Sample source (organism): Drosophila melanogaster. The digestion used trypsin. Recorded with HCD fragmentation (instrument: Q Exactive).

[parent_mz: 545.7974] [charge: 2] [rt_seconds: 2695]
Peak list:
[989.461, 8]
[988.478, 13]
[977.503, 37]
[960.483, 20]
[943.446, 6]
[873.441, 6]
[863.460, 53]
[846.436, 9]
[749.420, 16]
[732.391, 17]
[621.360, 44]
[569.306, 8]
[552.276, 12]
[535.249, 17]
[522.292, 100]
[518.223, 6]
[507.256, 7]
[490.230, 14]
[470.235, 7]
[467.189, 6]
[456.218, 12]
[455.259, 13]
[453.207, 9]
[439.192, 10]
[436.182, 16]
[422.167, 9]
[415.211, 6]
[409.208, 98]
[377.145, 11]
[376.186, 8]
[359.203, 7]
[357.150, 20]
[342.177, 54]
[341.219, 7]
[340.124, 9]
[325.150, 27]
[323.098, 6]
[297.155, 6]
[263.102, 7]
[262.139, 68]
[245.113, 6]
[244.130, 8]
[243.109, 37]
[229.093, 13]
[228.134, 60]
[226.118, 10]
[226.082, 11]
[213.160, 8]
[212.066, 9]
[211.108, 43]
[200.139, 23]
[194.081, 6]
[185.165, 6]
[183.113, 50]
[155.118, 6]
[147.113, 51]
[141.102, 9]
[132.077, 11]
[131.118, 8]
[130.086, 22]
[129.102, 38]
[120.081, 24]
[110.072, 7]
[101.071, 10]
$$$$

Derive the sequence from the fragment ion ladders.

A neutral mass of 1089.580 Da follows from the precursor at m/z 545.7974 with charge 2+.

From a start of water plus a proton (19.018), the y ions read from the C-terminal end:
y1 147.113: +128.095 = K
y2 262.139: +115.026 = D
y3 409.208: +147.069 = F
y4 522.292: +113.084 = L/I
y5 621.360: +99.068 = V
y6 749.420: +128.060 = Q
y7 863.460: +114.040 = N
y8 977.503: +114.043 = N
Subtracting the last y ion from MH+: 113.08 = L/I

The b ladder begins at 1.007 (a proton) and is read from the N-terminus:
b2 228.134: +227.127 = a gap that may be A + R, or L/I + N, or Q + V (this step gives no order)
b3 342.177: +114.043 = N
b4 470.235: +128.058 = Q
b5 569.306: +99.071 = V

LNNQVLFDK is the matched peptide, and its calculated mass is 1089.582 Da. The ladders do not distinguish L from I.

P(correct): 99%
Peak labels: 101.071 is immonium Q, 120.081 is immonium F, 129.102 is y1-H2O, 130.086 is y1-NH3, 147.113 is y1, 185.165 is VL-CO internal, 200.139 is a2, 211.108 is b2-NH3, 213.160 is VL internal, 228.134 is b2, 229.093 is NN internal, 243.109 is NQ internal, 244.130 is y2-H2O, 245.113 is y2-NH3, 262.139 is y2, 263.102 is FD internal, 325.150 is b3-NH3, 341.219 is QVL internal, 342.177 is b3, 357.150 is NNQ internal, 376.186 is LFD internal, 409.208 is y3, 453.207 is b4-NH3, 455.259 is NQVL internal, 456.218 is NNQV internal, 470.235 is b4, 522.292 is y4, 552.276 is b5-NH3, 569.306 is b5, 621.360 is y5, 732.391 is y6-NH3, 749.420 is y6, 846.436 is y7-NH3, 863.460 is y7, 960.483 is y8-NH3, 977.503 is y8